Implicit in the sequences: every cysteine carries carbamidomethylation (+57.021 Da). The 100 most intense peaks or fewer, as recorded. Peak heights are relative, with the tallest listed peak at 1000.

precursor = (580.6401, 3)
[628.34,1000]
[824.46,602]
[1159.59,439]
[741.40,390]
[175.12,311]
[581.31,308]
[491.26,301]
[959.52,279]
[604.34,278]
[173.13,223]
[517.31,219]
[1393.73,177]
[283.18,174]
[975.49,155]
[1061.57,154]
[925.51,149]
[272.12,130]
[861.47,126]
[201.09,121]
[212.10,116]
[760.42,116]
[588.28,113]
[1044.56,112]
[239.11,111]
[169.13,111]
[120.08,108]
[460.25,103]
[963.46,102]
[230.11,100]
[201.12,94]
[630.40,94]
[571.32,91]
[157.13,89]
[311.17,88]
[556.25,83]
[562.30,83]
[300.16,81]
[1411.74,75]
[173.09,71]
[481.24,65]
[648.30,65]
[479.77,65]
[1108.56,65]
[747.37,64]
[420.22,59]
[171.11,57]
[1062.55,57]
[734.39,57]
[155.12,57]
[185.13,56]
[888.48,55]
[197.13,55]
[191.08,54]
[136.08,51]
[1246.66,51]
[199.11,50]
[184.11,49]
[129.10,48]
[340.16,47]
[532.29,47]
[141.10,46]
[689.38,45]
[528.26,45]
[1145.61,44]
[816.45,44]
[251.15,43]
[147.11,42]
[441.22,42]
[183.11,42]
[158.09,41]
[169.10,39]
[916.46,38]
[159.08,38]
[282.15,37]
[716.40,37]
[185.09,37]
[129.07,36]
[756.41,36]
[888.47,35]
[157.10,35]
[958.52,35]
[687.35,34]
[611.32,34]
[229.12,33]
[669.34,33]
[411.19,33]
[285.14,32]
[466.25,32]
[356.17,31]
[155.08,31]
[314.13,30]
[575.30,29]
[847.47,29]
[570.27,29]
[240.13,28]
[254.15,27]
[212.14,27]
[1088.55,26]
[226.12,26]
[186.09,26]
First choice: AGTVFTTHTPVPAGIDR
Confidence: 99%
Modified residues: none
Monoisotopic mass: 1738.9002 Da
Precursor mass error: -1.0 ppm
Bonds covered: 8 of 16
Protein: glycogen phosphorylase (malP, A0ABY3YXX4)
Protein positions: 329-345
Order not fixed by the main ion series: A1-G2, F5-H8, P10-V11, P12-A13, G14-D16
Peak labels: 120.08 [immonium F]; 129.07 [b2]; 158.09 [y1-NH3]; 175.12 [y1]; 212.10 [b3-H2O]; 226.12 [int. PAG]; 230.11 [b3]; 311.17 [b4-H2O]; 340.16 [int. TTH]; 460.25 [y4]; 611.32 [y6-NH3]; 628.34 [y6]; 824.46 [y8]; 916.46 [b9]; 925.51 [y9]; 1044.56 [y10-H2O]; 1145.61 [y11-H2O]; 1246.66 [y12-H2O]; 1393.73 [y13-H2O]; 1411.74 [y13]

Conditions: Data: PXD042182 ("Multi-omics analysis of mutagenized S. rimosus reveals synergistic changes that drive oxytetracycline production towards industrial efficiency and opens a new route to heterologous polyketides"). Organism: Streptomyces rimosus subsp. rimosus. Enzyme: trypsin. Measurements were performed with Q Exactive HF as the instrument. Processing: isotope clusters collapsed and converted to charge 1; other peaks left as measured.